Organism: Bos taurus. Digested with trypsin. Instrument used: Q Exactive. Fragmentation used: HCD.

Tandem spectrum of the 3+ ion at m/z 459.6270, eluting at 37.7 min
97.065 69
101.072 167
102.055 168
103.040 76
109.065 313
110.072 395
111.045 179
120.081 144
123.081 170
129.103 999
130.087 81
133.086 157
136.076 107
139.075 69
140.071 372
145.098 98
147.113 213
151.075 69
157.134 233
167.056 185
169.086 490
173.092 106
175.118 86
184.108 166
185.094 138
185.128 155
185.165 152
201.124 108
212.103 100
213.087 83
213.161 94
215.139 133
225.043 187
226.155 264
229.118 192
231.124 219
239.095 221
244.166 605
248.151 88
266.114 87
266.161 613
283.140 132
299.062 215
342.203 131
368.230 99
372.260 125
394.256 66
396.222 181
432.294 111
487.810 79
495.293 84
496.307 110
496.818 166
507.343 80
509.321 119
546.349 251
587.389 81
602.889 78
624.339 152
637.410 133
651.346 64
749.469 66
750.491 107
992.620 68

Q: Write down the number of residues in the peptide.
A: It has 12 residues.

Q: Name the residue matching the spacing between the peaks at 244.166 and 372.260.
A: Gap: 128.094 | Match: lysine (K) | Residue mass: 128.095

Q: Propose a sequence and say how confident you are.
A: TALVELLKHKPK
Chance of being right: 0.99

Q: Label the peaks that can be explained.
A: 129.103 (y1-H2O), 244.166 (y2), 110.072 (H immonium), 226.155 (y2-H2O), 546.349 (y9²⁺), 147.113 (y1), 102.055 (E immonium), 496.818 (y8²⁺), 637.410 (y5), 342.203 (int LVE), 372.260 (y3), 509.321 (y4), 432.294 (y7²⁺), 750.491 (y6), 173.092 (b2), 145.098 (a2), 130.087 (y1-NH3), 507.343 (int LKHK), 487.810 (y8-H2O²⁺), 602.889 (y10²⁺), 992.620 (y8), 394.256 (int KHK)

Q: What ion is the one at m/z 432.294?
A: m/z 432.294 is labelled y7²⁺, which refers to the last 7 residues (LLKHKPK), charge 2+.

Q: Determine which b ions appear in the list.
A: b2.

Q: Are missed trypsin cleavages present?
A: The chain stayed uncut after K8, which makes 1.

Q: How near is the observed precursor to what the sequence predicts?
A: The error is +2.9 ppm relative to the theoretical m/z of 459.6257.